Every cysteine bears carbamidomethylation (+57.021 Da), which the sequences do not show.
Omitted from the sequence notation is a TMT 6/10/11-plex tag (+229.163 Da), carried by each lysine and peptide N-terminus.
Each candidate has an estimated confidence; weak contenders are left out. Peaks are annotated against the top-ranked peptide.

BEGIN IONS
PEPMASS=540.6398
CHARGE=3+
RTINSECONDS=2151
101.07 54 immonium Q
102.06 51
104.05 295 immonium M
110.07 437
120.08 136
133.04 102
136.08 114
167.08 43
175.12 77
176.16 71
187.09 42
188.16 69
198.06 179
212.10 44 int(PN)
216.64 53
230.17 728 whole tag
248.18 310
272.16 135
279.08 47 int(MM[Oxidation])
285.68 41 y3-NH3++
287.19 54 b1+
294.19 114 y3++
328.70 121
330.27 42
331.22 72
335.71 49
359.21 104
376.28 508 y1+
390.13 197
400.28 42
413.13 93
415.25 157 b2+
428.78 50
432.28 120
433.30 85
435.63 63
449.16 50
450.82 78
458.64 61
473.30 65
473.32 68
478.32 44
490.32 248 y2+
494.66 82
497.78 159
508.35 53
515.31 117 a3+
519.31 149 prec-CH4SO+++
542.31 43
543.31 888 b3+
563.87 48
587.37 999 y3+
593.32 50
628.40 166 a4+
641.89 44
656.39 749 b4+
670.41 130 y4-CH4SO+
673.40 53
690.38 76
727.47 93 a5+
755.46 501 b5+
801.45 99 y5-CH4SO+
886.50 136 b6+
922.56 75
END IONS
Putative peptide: GQQLVMM[Oxidation]PNK
ID confidence: 0.98
Alternatives: none
PTMs: oxidation on M7
Calculated mass: 1618.8941 Da
Error: +2.2 ppm
Bond coverage: 9 of 9
Neutral mass: 1618.898 Da
Residues whose order the peaks leave open: none

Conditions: The sample was sourced from Homo sapiens. Sample details: strain: A549; material: cells; time: 3 days after transfection; medium: DMEM with 10% fetal calf serum; mixed conditions: siControl and siKMT9alpha knock-down, 4 replicates each. Enzyme: trypsin. For these measurements the instrument was Q Exactive and fragmentation was done by HCD.